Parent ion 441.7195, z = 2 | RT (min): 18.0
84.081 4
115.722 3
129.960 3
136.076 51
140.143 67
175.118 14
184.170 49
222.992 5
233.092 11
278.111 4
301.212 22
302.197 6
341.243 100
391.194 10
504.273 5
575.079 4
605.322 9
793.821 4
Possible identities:
  YNTISER (0.98)
Calculated mass: 881.4243 Da
Mass error: +0.2 ppm
Share of listed intensity explained: 25%
Bond coverage: 4 of 6
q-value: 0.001
Organism: Streptococcus pneumoniae
Measured neutral mass: 881.424 Da
Residues the ladder does not order: Y1-N2, S5-E6
Annotation: Y immonium at 136.076; y1 at 175.118; b2 at 278.111; y3 at 391.194; y4 at 504.273; y5 at 605.322

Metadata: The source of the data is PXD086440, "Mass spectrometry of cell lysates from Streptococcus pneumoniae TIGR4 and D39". Species listed for the study: Streptococcus pneumoniae TIGR4 and Streptococcus pneumoniae D39. Peptides were generated by digestion with trypsin. Measurements were performed with Q Exactive HF as the instrument.